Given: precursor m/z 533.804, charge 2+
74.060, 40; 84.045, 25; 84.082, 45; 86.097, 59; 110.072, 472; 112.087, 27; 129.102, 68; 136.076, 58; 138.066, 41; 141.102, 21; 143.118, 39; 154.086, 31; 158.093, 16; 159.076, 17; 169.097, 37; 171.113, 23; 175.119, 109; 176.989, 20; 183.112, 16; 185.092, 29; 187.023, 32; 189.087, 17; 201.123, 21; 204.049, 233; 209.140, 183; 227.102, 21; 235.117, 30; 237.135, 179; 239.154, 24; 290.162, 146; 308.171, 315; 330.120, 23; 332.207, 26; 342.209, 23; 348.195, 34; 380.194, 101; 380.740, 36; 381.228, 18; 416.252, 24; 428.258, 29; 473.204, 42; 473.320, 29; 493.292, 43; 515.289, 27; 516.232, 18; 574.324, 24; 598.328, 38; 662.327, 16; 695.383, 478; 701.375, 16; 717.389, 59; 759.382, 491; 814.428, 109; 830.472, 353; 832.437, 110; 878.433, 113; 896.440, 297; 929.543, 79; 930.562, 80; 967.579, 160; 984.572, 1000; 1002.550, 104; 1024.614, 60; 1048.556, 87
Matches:
- HVIEDIKGR	confident, 99%
Modified residues: none | Formula: C46H79N15O14 | Calculated monoisotopic mass: 1065.5931 Da | Bonds covered: 5 of 8 | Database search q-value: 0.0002 | Species: Homo sapiens
Fragment assignments:
84.045  immonium E-18
84.082  immonium K-17
86.097  immonium L/I
110.072  immonium H
112.087  immonium R-17
158.093  y1-17
175.119  y1
209.140  a2
237.135  b2
332.207  b3-18
473.320  y4
717.389  y6
830.472  y7
929.543  y8
Likely interfering peptide: AVHPM[+15.9949]SPVGR [z=2] - b2 171.113, b3 308.171, y6 662.327, y7 759.382, y8 896.440

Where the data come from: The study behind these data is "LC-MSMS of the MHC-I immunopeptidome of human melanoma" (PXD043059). This sample is of Homo sapiens origin. Conditions of this sample: extract: MHC class I immunoprecipitated peptides. These are peptides measured without any protease digest. The instrument was orbitrap.